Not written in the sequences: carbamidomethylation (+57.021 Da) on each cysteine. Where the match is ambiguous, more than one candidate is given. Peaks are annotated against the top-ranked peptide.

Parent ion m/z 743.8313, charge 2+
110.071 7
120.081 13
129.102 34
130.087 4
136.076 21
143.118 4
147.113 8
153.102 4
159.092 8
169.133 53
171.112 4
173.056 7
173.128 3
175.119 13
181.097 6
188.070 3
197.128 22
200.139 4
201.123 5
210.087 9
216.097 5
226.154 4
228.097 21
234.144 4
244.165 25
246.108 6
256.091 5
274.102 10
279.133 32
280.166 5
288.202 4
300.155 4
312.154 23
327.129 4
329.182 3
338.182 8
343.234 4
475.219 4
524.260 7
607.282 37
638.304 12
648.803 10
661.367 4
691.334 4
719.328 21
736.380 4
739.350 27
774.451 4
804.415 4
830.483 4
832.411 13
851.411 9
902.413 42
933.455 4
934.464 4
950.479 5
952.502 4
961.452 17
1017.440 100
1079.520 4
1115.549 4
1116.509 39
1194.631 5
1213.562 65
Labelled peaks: 175.119 -> y1; 338.182 -> y2; 524.260 -> y3; 638.304 -> y4; 739.350 -> y5; 902.413 -> y6; 1017.440 -> y7; 1116.509 -> y8; 1213.562 -> y9; 607.282 -> y9++; 173.056 -> b2; 274.102 -> b3; 648.803 -> y10-H2O++; 256.091 -> b3-H2O; 246.108 -> a3; 169.133 -> PV-CO internal; 197.128 -> PV internal; 216.097 -> TN internal; 312.154 -> PVN[Deamidated] internal; 475.219 -> PVN[Deamidated]Y internal; 136.076 -> Y immonium; 159.092 -> W immonium
Putative IDs:
#1 DGTPVN[Deamidated]YTNWYR [firm, 99%]
PTMs: deamidation on N6
Intensity explained: 61%
Bonds covered: 10 of 11
Measured neutral mass: 1485.648 Da
Order taken from the database: D1-G2

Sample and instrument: Biological source: Homo sapiens. Sample details: material: lung tissue; clinical group: lung adenocarcinoma tumor; method: nanoLC-MS/MS, Q Exactive Plus, data-dependent, label-free. Fragmentation was carried out by HCD.